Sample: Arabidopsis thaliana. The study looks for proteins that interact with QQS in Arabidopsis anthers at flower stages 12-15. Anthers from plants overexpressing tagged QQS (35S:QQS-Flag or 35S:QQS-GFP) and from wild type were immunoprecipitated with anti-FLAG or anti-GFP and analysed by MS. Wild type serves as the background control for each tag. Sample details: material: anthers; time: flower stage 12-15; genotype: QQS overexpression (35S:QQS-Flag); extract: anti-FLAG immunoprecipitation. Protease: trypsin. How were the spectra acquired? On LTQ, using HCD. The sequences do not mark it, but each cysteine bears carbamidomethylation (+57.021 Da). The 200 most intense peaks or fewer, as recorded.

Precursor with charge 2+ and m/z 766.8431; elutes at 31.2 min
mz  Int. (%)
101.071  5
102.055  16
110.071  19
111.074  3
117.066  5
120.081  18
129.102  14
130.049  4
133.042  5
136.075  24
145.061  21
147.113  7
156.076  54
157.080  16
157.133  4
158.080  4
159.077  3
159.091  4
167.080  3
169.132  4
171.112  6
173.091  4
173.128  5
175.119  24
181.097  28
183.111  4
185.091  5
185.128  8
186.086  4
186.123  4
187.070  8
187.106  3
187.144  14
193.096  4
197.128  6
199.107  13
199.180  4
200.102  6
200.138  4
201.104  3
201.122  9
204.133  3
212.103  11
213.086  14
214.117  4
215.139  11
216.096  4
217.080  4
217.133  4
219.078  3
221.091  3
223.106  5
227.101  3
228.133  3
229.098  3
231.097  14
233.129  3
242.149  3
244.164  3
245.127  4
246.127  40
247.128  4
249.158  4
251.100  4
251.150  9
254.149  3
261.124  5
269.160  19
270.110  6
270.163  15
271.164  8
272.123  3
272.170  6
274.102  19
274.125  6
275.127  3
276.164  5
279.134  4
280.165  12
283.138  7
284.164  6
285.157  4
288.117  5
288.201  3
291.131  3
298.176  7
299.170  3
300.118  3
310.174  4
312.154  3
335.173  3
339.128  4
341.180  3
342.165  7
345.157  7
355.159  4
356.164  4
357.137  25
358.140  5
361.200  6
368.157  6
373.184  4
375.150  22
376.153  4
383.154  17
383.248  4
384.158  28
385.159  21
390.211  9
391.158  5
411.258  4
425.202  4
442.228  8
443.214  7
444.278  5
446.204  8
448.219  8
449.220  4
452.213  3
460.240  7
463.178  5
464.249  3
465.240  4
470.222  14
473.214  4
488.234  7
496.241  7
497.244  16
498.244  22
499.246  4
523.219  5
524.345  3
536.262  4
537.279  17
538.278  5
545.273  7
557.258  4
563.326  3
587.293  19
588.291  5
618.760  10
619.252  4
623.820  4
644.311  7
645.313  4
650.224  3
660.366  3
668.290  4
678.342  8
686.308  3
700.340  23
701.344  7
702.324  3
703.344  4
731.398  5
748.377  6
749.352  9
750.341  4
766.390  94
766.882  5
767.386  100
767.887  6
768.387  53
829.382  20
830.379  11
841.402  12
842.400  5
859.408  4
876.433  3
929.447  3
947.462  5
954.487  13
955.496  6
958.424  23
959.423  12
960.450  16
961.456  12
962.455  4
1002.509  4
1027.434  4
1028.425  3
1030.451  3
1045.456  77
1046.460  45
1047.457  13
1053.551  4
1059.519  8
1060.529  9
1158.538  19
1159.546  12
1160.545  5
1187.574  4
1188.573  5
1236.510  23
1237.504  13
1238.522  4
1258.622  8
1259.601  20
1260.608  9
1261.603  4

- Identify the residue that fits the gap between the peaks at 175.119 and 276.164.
  A difference of 101.045 is observed; it matches threonine (T), residue mass 101.048.

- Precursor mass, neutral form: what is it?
  Neutral mass: 1531.672 Da; formula: (m/z − 1.00728) × 2.

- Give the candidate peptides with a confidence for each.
  SGETLSEEYFNTR
Confidence: secure

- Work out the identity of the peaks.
  175.119 y(1), 276.164 y(2), 390.211 y(3), 537.279 y(4), 700.340 y(5), 829.382 y(6), 958.424 y(7), 1045.456 y(8), 1158.538 y(9), 145.061 b(2), 274.102 b(3), 375.150 b(4), 488.234 b(5), 373.184 y(3)-17, 357.137 b(4)-18, 470.222 b(5)-18, 557.258 b(6)-18, 117.066 a(2), 460.240 a(5), 270.110 int(GET-18), 288.117 int(GET), 102.055 immonium E, 120.081 immonium F, 136.075 immonium Y, 358.140 b(4)-18+i, 376.153 b(4)+i, 538.278 y(4)+i, 701.344 y(5)+i, 830.379 y(6)+i, 959.423 y(7)+i, 1046.460 y(8)+i, 1047.457 y(8)+2i, 1159.546 y(9)+i, 1160.545 y(9)+2i

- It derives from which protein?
  Endonuclease 1 (ENDO1, Q9SXA6), residues 258 to 270 (other genes whose proteins hold it: 1).

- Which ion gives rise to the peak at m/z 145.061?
  The peak at m/z 145.061 is the ion b(2), which here means the first 2 residues (SG), charge 1+.

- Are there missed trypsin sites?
  None were missed.